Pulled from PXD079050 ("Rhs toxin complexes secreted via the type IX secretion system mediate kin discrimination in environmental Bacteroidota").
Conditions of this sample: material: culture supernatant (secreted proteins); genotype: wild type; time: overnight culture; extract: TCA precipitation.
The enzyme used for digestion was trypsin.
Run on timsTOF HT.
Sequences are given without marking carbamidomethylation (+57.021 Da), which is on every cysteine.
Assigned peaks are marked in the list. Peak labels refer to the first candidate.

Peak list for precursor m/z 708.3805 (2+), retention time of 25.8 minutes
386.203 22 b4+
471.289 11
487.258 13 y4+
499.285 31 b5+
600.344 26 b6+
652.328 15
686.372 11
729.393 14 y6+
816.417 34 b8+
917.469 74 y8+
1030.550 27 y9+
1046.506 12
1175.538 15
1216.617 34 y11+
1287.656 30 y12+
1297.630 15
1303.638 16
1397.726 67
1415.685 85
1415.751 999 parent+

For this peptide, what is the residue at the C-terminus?
Residue: arginine (R).

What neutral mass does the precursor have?
The expression (m/z − 1.00728) × 2 evaluates to 1414.746 Da.

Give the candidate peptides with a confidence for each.
KAGEITSQ[Deamidated]LNTPR, 90%; alternatively KAGEITSQ[Deamidated]INTPR, 10%
Leucine and isoleucine cannot be told apart here.

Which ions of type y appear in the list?
y4, y6, y8, y9, y11 and y12.